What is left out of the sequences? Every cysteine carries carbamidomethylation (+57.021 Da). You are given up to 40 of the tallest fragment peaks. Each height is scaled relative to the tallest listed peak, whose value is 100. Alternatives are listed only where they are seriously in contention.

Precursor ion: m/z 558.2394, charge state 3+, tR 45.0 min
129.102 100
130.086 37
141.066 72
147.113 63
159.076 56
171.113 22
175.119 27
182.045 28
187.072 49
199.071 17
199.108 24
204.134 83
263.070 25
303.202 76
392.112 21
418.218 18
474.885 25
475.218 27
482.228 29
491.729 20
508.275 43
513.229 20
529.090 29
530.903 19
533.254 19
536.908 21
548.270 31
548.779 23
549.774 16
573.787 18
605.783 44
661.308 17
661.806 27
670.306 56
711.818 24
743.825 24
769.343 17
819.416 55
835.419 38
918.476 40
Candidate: ADM[+15.9949]EDLM[+15.9949]SSKDDVGK
ID confidence: very high
Modified residues: oxidation on M3 and oxidation on M7; Molecular formula: C65H109N17O30S2; Calculated monoisotopic mass: 1671.6968 Da; Precursor mass error: -0.2 ppm; Explained intensity: 59%; Measured neutral mass: 1671.696 Da; Order not fixed by the main ion series: A1-D2, S8-K10
Ions assigned:
* 129.102 = y1-H2O
* 130.086 = y1-NH3
* 147.113 = y1
* 159.076 = a2
* 187.072 = b2
* 204.134 = y2
* 263.070 = int(DM[+15.9949])
* 303.202 = y3
* 392.112 = int(DM[+15.9949]E)
* 491.729 = y9++
* 533.254 = y5
* 536.908 = precursor-CH4SO+++
* 548.270 = y10++
* 573.787 = y11-CH4SO++
* 605.783 = y11++
* 661.308 = y12-H2O++
* 661.806 = y12-H2O++ 13C
* 670.306 = y12++
* 743.825 = y13++
* 835.419 = y8

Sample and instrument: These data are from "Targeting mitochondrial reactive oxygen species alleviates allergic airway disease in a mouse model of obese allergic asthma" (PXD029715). Organisms in this study: Bos taurus and Mus musculus. The sample: material: lung tissue; extract: DCP-Bio1 pull-down of cysteine-sulfenylated proteins. Digestion was done with trypsin. The mass spectrometer used for acquisition was Q Exactive Plus.